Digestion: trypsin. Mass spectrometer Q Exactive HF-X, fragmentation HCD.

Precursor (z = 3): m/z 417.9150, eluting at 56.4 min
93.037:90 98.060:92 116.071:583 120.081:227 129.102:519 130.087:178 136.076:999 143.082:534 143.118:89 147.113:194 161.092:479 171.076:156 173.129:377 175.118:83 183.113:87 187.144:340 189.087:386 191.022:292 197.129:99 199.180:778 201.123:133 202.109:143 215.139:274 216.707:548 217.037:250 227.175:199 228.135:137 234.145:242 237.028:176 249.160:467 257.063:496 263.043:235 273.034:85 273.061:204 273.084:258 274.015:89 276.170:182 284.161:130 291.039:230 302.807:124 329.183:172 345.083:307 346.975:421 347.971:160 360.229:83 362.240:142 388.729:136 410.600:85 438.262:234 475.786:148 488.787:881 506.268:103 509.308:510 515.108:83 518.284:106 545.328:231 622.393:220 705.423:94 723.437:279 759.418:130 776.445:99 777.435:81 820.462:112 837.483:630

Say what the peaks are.
y7 at 837.483, y1-H2O at 129.102, y4 at 509.308, a2 at 161.092, b2 at 189.087, y6 at 723.437, y2 at 234.145, imm F at 120.081, y5 at 622.393, y1 at 147.113, y1-NH3 at 130.087, internal INT at 329.183, b2-H2O at 171.076, y8++ at 475.786, y3 at 362.240, b3-H2O at 284.161, y7-NH3 at 820.462, y6-H2O at 705.423

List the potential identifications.
STLINTLFKSK (prob. 99%)

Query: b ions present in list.
b2.

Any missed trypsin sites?
The sequence shows 1: after K9.